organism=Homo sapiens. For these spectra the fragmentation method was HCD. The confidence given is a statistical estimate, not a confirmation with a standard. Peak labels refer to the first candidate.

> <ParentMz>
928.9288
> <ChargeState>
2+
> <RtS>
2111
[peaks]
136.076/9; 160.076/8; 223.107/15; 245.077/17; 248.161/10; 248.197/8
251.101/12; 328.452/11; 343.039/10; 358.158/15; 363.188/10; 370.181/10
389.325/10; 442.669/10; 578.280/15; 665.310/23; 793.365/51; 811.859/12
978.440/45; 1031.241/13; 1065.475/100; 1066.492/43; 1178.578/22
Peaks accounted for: {"248.161": "y2 +TK", "363.188": "y3 +D", "578.280": "y5 +SQ", "665.310": "y6 +S", "793.365": "y8 +GA", "978.440": "y10 +GQ", "1065.475": "y11 +S", "1178.578": "y12 +I", "223.107": "internal SY-CO", "245.077": "internal DE", "251.101": "internal SY", "358.158": "internal DEI", "136.076": "imm Y"}
Top candidate: LASYDEISGQGASSQDTK
Probability: 90%
Monoisotopic mass: 1855.8436 Da
Mass error: -0.3 ppm
Matched intensity: 72%
Source protein: E3 ubiquitin-protein ligase TRIM31 (TRIM31, Q9BZY9)
Residues: 377-394